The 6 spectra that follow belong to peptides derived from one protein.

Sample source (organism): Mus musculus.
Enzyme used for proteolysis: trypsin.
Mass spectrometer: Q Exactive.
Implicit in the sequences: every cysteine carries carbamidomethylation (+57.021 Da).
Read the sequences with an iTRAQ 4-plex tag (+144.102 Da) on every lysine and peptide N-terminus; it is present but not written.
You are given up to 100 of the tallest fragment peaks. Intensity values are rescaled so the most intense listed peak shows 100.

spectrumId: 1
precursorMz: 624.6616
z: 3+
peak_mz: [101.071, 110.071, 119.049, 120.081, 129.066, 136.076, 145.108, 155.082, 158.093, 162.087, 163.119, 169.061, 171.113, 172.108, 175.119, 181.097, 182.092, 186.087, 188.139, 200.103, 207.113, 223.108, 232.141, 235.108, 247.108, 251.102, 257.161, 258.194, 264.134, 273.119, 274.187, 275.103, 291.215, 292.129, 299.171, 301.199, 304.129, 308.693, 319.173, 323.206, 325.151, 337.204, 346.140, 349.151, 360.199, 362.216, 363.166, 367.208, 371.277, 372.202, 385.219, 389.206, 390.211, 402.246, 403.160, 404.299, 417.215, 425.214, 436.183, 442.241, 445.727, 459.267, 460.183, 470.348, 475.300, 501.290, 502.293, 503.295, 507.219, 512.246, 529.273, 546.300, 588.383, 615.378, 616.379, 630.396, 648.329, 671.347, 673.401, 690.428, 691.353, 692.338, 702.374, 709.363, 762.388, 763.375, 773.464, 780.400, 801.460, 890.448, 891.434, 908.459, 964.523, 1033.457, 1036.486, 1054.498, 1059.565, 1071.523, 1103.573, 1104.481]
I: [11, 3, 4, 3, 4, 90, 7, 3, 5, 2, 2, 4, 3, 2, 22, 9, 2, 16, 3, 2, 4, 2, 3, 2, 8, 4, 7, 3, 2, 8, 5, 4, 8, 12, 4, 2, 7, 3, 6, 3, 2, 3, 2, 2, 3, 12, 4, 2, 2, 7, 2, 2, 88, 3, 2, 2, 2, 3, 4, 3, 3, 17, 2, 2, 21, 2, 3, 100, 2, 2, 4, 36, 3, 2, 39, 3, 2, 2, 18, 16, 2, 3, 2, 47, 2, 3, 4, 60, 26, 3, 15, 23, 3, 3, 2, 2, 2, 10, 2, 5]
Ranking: {"SSAILGQYQAYSGQVR": 0.99}
Labelled peaks: y1 = 175.119, y2 = 274.187, y3 = 402.246, y4 = 459.267, y5 = 546.300, y6 = 709.363, y7 = 780.400, y8 = 908.459, y9 = 1071.523, b1 = 232.141, b2 = 319.173, b3 = 390.211, b4 = 503.295, b5 = 616.379, b6 = 673.401, b7 = 801.460, b8 = 964.523, y1-NH3 = 158.093, y2-NH3 = 257.161, y3-NH3 = 385.219, y4-NH3 = 442.241, y5-NH3 = 529.273, y6-H2O = 691.353, y6-NH3 = 692.338, y7-H2O = 762.388, y7-NH3 = 763.375, y8-H2O = 890.448, y8-NH3 = 891.434, y8-H2O++ = 445.727, y9-NH3 = 1054.498, b3-H2O = 372.202, a3 = 362.216, a4 = 475.300, a5 = 588.383, a7 = 773.464, int(LG) = 171.113, int(QA-CO) = 172.108, int(GQ) = 186.087, int(QA) = 200.103, int(AY-CO) = 207.113, int(YS-CO) = 223.108, int(AY) = 235.108, int(YS) = 251.102, int(QY-CO) = 264.134, int(SGQ) = 273.119, int(QY) = 292.129, int(LGQ) = 299.171, int(GQY) = 349.151, int(YQA) = 363.166, int(YSGQ) = 436.183, Q immonium = 101.071, Y immonium = 136.076, whole tag = 145.108

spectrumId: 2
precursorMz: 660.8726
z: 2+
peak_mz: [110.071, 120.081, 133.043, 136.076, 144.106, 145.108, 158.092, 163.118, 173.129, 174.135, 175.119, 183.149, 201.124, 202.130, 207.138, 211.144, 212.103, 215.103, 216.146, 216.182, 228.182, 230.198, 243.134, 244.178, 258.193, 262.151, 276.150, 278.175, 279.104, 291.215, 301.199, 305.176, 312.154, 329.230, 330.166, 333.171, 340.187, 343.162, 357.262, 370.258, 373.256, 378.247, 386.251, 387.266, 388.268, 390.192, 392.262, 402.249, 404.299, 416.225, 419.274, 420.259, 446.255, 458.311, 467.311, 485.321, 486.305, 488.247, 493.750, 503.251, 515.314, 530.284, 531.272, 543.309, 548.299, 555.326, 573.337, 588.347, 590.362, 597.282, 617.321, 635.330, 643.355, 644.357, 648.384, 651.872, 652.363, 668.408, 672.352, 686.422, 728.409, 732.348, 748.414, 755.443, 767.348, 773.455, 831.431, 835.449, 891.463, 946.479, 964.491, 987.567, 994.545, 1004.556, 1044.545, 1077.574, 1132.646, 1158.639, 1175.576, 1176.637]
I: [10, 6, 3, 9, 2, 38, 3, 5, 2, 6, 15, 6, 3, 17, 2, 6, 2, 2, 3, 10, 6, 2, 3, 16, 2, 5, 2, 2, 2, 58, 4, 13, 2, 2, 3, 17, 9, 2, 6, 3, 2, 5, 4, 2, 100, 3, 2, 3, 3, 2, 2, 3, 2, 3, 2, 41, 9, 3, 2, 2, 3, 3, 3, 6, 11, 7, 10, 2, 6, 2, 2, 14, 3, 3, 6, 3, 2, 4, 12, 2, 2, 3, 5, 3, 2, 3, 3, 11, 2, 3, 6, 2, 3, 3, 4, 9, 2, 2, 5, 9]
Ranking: {"VLESLSCPK": 0.99}
Labelled peaks: y1 = 291.215, y2 = 388.268, y3 = 548.299, y4 = 635.330, y5 = 748.414, y6 = 835.449, y7 = 964.491, y8 = 1077.574, b1 = 244.178, b2 = 357.262, b3 = 486.305, b4 = 573.337, b5 = 686.422, b6 = 773.455, y2-H2O = 370.258, y3-NH3 = 531.272, y4-H2O = 617.321, y7-H2O = 946.479, y8-H2O++ = 530.284, b4-H2O = 555.326, b5-H2O = 668.408, b6-H2O = 755.443, a1 = 216.182, a3 = 458.311, precursor-H2O++ = 651.872, precursor-NH3++ = 652.363, int(SL-CO) = 173.129, int(SL) = 201.124, int(LE) = 243.134, int(LES-H2O) = 312.154, int(LES) = 330.166, C(cam) immonium = 133.043, whole tag = 145.108

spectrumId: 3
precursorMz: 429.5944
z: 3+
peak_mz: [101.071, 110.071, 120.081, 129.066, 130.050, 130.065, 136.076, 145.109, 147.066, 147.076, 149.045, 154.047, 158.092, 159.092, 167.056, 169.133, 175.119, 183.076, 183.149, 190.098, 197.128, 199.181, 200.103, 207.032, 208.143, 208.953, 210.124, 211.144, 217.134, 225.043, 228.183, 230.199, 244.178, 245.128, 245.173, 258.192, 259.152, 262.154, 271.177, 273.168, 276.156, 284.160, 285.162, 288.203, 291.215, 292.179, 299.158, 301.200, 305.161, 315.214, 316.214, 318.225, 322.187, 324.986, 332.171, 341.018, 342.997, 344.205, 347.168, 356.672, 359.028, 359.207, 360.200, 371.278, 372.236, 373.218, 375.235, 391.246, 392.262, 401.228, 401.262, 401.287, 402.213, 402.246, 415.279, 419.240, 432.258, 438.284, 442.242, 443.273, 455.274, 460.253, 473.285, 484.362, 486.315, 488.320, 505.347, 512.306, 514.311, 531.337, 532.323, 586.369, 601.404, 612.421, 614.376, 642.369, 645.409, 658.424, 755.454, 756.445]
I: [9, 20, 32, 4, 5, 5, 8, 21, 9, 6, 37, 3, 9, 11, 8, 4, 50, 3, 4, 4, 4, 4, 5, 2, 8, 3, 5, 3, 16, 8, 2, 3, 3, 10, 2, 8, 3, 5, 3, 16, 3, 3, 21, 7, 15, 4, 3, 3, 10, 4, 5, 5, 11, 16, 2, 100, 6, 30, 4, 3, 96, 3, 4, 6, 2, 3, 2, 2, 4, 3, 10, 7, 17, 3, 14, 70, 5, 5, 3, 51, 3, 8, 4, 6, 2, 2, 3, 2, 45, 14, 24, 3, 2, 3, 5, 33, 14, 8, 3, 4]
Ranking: {"QAVAQILPFR": 0.99}
Labelled peaks: y1 = 175.119, y2 = 322.187, y3 = 419.240, y3++ = 210.124, y4 = 532.323, y5 = 645.409, b1 = 273.168, b2 = 344.205, b3 = 443.273, b4 = 514.311, b5 = 642.369, b6 = 755.454, y1-NH3 = 158.092, y2-NH3 = 305.161, y3-H2O = 401.228, y3-NH3 = 402.213, y6-NH3 = 756.445, a1 = 245.173, a2 = 316.214, a3 = 415.279, a4 = 486.315, a5 = 614.376, Q immonium = 101.071, F immonium = 120.081, whole tag = 145.109

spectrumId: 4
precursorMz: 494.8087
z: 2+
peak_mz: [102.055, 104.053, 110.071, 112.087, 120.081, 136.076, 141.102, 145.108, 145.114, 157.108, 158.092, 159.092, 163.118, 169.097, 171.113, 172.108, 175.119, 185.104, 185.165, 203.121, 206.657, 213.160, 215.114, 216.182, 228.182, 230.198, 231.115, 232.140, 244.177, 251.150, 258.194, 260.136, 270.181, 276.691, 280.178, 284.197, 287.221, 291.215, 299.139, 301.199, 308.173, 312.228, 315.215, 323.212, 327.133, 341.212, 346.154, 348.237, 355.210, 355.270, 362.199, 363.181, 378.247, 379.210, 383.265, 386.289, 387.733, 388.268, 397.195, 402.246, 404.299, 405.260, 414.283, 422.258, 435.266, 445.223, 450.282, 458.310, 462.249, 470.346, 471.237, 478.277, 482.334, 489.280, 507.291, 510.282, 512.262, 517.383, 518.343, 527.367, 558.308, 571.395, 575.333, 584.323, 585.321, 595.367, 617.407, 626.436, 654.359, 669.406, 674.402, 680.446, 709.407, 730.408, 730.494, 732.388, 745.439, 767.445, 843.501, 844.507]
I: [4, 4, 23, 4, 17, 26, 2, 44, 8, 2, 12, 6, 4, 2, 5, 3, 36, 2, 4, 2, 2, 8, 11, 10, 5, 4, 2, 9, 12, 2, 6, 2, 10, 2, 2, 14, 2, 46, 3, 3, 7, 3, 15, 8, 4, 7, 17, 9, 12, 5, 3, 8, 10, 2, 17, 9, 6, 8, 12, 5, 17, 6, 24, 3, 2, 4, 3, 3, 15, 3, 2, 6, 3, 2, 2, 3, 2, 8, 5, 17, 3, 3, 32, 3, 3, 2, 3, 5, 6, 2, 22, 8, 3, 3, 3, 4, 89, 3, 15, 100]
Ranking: {"VAVLVMGR": 0.99}
Labelled peaks: y1 = 175.119, y2 = 232.140, y3 = 363.181, y4 = 462.249, y5 = 575.333, y6 = 674.402, y7 = 745.439, b1 = 244.177, b2 = 315.215, b3 = 414.283, b4 = 527.367, b5 = 626.436, y1-H2O = 157.108, y1-NH3 = 158.092, y2-NH3 = 215.114, y3-NH3 = 346.154, y4-NH3 = 445.223, y5-NH3 = 558.308, a1 = 216.182, a2 = 287.221, a3 = 386.289, int(AVL) = 284.197, int(VLV) = 312.228, int(AVLV) = 383.265, M immonium = 104.053, R-NH3 immonium = 112.087, whole tag = 145.108

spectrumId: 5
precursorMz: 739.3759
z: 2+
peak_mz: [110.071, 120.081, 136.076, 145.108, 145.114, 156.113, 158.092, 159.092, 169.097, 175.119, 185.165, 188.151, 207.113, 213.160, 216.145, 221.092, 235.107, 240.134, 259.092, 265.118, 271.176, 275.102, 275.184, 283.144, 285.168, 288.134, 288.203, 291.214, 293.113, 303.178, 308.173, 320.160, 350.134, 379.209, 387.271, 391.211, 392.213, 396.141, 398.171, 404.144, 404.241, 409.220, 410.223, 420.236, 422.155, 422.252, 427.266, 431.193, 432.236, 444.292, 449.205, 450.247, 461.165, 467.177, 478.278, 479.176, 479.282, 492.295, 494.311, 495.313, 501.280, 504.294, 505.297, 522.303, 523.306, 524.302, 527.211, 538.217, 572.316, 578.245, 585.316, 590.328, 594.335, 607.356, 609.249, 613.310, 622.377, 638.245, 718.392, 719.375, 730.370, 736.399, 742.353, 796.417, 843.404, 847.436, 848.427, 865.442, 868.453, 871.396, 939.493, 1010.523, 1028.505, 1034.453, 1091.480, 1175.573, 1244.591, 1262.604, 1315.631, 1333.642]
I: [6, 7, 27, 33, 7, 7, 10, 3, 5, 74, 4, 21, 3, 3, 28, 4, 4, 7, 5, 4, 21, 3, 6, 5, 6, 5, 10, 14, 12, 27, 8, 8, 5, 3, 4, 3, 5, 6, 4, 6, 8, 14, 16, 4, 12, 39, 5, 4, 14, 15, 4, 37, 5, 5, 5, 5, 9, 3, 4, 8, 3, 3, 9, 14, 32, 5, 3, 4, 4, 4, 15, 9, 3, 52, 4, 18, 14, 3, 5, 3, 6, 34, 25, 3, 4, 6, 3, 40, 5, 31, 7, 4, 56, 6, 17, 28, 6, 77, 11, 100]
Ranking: {"ASFYEEYGVIR": 0.99}
Labelled peaks: y1 = 175.119, y2 = 288.203, y3 = 387.271, y4 = 444.292, y5 = 607.356, y6 = 736.399, y7 = 865.442, y8 = 1028.505, y9 = 1175.573, y10 = 1262.604, b1 = 216.145, b2 = 303.178, b3 = 450.247, b4 = 613.310, b5 = 742.353, b6 = 871.396, b7 = 1034.453, b8 = 1091.480, y1-NH3 = 158.092, y2-NH3 = 271.176, y4-NH3 = 427.266, y5-NH3 = 590.328, y6-H2O = 718.392, y6-NH3 = 719.375, y7-H2O = 847.436, y10-H2O = 1244.591, b2-H2O = 285.168, b3-H2O = 432.236, a1 = 188.151, a2 = 275.184, a3 = 422.252, a4 = 585.316, a6 = 843.404, precursor-H2O++ = 730.370, int(VI-CO) = 185.165, int(SF-CO) = 207.113, int(VI) = 213.160, int(YG) = 221.092, int(SF) = 235.107, int(EE) = 259.092, int(YE-CO) = 265.118, int(YE-H2O) = 275.102, int(YE) = 293.113, int(YGV) = 320.160, int(EYG) = 350.134, int(SFY) = 398.171, int(YEE-H2O) = 404.144, int(YEE) = 422.155, int(EYGV) = 449.205, int(EEYG) = 479.176, int(SFYE) = 527.211, F immonium = 120.081, Y immonium = 136.076, whole tag = 145.108

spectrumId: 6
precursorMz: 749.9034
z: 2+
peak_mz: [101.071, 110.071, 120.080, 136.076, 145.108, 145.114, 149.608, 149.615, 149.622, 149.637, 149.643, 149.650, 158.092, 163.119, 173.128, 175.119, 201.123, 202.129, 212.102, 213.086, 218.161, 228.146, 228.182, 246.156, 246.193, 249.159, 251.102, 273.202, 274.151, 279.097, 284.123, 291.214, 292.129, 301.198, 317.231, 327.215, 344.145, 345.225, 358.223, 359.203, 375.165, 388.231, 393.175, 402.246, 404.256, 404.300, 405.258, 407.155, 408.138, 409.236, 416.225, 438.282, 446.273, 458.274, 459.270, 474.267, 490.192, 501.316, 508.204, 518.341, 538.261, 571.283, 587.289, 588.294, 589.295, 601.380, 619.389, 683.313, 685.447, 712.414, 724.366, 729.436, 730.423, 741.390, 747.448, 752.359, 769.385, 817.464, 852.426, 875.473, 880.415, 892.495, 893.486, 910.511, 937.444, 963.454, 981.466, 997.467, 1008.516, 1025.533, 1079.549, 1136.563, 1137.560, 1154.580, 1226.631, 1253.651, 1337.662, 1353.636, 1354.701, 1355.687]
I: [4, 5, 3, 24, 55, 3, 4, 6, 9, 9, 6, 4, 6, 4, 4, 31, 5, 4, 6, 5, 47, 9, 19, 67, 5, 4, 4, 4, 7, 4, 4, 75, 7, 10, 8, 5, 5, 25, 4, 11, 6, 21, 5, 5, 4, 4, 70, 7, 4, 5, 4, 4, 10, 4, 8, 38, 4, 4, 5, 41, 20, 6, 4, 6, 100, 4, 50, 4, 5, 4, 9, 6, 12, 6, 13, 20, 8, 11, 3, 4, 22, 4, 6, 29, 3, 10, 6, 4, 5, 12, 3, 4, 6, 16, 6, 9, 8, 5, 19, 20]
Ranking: {"TVEDYQTLNK": 0.99}
Labelled peaks: y1 = 291.214, y2 = 405.258, y3 = 518.341, y4 = 619.389, y5 = 747.448, y6 = 910.511, y7 = 1025.533, y8 = 1154.580, y9 = 1253.651, b1 = 246.156, b2 = 345.225, b3 = 474.267, b4 = 589.295, b5 = 752.359, b6 = 880.415, b7 = 981.466, y1-H2O = 273.202, y2-NH3 = 388.231, y3-NH3 = 501.316, y4-H2O = 601.380, y5-H2O = 729.436, y5-NH3 = 730.423, y6-H2O = 892.495, y6-NH3 = 893.486, y7-NH3 = 1008.516, y8-H2O = 1136.563, y8-NH3 = 1137.560, b2-H2O = 327.215, b4-H2O = 571.283, b7-H2O = 963.454, a1 = 218.161, a2 = 317.231, a3 = 446.273, a5 = 724.366, a6 = 852.426, precursor-NH3++ = 741.390, int(DY-CO) = 251.102, int(DY) = 279.097, int(YQ) = 292.129, int(VED) = 344.145, int(YQT-H2O) = 375.165, int(YQT) = 393.175, int(DYQ) = 407.155, int(EDY) = 408.138, int(DYQT) = 508.204, Q immonium = 101.071, Y immonium = 136.076, whole tag = 145.108

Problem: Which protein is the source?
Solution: GDH/6PGL endoplasmic bifunctional protein (H6pd, Q8CFX1).

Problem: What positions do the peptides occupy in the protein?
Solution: VLESLSCPK (77-85), TVEDYQTLNK (110-119), QAVAQILPFR (206-215), ASFYEEYGVIR (248-258), SSAILGQYQAYSGQVR (303-318), VAVLVMGR (740-747).

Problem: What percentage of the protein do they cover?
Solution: 8% (64 of 789 residues).